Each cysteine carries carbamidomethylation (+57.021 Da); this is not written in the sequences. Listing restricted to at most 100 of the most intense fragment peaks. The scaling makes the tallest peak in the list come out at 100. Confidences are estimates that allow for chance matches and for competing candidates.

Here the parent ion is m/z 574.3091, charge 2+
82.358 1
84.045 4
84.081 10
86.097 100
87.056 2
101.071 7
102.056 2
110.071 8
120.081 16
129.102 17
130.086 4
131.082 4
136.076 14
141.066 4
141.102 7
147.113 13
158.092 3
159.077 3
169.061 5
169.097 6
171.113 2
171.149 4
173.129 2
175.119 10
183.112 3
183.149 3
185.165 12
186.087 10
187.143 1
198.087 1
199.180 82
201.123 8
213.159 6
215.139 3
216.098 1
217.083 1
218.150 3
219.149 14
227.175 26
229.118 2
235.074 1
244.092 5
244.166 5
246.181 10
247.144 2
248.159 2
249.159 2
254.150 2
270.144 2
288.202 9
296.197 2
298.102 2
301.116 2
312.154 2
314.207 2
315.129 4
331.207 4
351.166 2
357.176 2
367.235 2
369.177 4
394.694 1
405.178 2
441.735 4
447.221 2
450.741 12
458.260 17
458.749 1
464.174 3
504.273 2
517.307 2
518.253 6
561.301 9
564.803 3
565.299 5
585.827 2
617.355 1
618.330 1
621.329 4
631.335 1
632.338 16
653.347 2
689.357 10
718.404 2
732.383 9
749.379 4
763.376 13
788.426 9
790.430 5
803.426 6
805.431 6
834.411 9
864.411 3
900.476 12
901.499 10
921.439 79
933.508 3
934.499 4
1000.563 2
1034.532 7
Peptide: ILSAMATEGVR (0.99)
Elemental formula: C48H86N14O16S
Precursor error: -2.7 ppm
Explained intensity: 51%
Cleavages seen: 8 of 10
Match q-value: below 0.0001
Protein match: Trifunctional enzyme subunit alpha, mitochondrial (A0A7M7GF85)
Protein positions: 552-562
Species: Nasonia vitripennis
Precursor neutral mass: 1146.604 Da
Order not fixed by the main ion series: T7-E8, G9-V10
Ion assignments: 84.045 -> E-H2O immonium, 86.097 -> L/I immonium, 102.056 -> E immonium, 131.082 -> int. SA-CO, 141.066 -> int. SA-H2O, 158.092 -> y1-NH3, 159.077 -> int. SA, 173.129 -> int. LS-CO, 175.119 -> y1, 183.112 -> int. LS-H2O, 199.180 -> a2, 201.123 -> int. LS, 227.175 -> b2, 296.197 -> b3-H2O, 314.207 -> b3, 331.207 -> y3, 367.235 -> b4-H2O, 561.301 -> y5, 565.299 -> parent-H2O(2+), 632.338 -> y6, 763.376 -> y7, 834.411 -> y8, 921.439 -> y9, 1034.532 -> y10

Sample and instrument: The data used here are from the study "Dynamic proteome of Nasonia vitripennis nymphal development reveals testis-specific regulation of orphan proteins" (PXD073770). Sampled organism(s): Nasonia vitripennis. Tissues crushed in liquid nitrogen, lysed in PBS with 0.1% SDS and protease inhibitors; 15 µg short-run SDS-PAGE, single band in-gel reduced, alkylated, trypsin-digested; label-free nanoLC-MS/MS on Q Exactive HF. Proteolysis: trypsin. The measurements were made on Q Exactive HF.